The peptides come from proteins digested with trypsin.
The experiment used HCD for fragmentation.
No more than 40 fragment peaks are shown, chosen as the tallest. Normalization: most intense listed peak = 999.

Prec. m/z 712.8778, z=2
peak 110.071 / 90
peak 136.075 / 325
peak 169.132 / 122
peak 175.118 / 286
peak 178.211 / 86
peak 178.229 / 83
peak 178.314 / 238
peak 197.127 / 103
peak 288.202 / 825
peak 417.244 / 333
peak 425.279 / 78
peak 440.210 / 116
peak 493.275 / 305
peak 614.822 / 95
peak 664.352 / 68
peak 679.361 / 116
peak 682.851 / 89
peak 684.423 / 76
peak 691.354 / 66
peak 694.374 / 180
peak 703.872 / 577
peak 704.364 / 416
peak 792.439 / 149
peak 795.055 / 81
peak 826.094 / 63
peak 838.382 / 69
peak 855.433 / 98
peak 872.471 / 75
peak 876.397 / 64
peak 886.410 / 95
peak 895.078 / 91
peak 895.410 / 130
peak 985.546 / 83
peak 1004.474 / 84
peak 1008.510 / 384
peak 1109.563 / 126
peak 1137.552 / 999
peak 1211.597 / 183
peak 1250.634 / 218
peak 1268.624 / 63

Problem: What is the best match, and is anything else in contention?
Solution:
  PVGGELPSRDEIR (0.99)

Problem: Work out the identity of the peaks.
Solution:
a2	169.132
y1	175.118
b2	197.127
y2	288.202
y3	417.244
b5	440.210
y8^2	493.275
y11^2	614.822
y12^2	664.352
p-H2O^2	703.872
p-NH3^2	704.364
y7-NH3	855.433
y7	872.471
y8	985.546
b10	1008.510
a11	1109.563
b11	1137.552
y11-NH3	1211.597
b12	1250.634

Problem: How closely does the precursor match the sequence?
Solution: The error is -0.6 ppm relative to the theoretical m/z of 712.8782.